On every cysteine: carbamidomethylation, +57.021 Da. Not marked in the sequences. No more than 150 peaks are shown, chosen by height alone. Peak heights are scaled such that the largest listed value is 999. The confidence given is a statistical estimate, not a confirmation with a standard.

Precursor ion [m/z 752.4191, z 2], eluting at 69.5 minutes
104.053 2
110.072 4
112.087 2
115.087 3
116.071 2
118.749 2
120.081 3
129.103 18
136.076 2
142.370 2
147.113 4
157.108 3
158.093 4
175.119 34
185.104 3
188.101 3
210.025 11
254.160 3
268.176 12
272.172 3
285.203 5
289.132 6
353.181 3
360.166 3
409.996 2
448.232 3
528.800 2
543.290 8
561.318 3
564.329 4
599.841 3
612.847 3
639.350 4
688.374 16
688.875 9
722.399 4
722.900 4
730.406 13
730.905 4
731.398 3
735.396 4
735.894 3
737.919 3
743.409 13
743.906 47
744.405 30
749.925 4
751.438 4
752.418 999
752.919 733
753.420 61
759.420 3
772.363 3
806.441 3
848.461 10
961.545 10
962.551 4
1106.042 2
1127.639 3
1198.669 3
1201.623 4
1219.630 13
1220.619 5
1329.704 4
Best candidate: KREEITSVLAAMR (0.99)
PTMs: none
Elemental formula: C63H114N20O20S
Matched intensity: 94%
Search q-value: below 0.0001
Protein match: 60S ribosomal protein L36 (NEMVEDRAFT_v1g191823, A7SNU0)
Residues: 86-98
Observed mass: 1502.824 Da
Order taken from the database: T6-V8
Assigned peaks: y1 at 175.12 | y4 at 448.23 | y5 at 561.32 | y8 at 848.46 | y9 at 961.55 | y11 at 1219.63 | y12(2+) at 688.37 | b2 at 285.20 | b4 at 543.29 | b9(2+) at 528.80 | b10 at 1127.64 | b10(2+) at 564.33 | b11 at 1198.67 | b11(2+) at 599.84 | b12 at 1329.70 | y1-H2O at 157.11 | y1-NH3 at 158.09 | y2-NH3 at 289.13 | y3-NH3 at 360.17 | y11-H2O at 1201.62 | b2-NH3 at 268.18 | b5-NH3 at 639.35 | prec-H2O(2+) at 743.41 | prec-NH3(2+) at 743.91 | prec(2+) at 752.42 | imm(M) at 104.05 | imm(R-NH3) at 112.09 | y12(2+) M+1 at 688.88 | prec-NH3(2+) M+1 at 744.41 | prec(2+) M+1 at 752.92 | prec(2+) M+2 at 753.42 | y9 M+1 at 962.55

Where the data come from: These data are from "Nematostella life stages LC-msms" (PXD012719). Sample: Nematostella vectensis. Digestion enzyme: trypsin. The measurements used Q Exactive as the mass spectrometer and HCD for fragmentation.